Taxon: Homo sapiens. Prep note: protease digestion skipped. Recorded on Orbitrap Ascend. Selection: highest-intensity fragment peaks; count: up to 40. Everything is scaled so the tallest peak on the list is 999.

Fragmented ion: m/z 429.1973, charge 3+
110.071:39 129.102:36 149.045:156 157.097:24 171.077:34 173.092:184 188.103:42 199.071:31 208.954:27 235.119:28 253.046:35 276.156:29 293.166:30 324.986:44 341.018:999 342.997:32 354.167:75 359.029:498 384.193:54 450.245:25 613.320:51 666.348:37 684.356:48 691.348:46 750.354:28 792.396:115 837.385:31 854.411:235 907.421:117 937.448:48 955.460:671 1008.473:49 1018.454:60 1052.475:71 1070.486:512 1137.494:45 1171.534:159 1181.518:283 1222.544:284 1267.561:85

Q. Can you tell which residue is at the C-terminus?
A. Tyrosine [Y].

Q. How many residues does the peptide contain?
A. 11 residues long.

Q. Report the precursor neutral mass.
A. Evaluating 3 × (m/z − 1.00728) gives 1284.570 Da.

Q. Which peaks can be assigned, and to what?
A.
955.460 y(8)
1070.486 y(9)
854.411 y(7)
1171.534 y(10)
1052.475 y(9)-H2O
384.193 y(6) 2+
937.448 y(8)-H2O
188.103 a(2)
837.385 y(7)-NH3
199.071 b(2)-NH3
276.156 y(4) 2+
750.354 y(6)-NH3

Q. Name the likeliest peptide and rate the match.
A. NTDTSSERGRY, probability 0.99

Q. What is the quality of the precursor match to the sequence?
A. Taking 429.1971 as the calculated m/z, the error equals +0.5 ppm.

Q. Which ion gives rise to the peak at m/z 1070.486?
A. Ion: y(9). m/z: 1070.486. Corresponds to the last 9 residues (DTSSERGRY), charge 1+.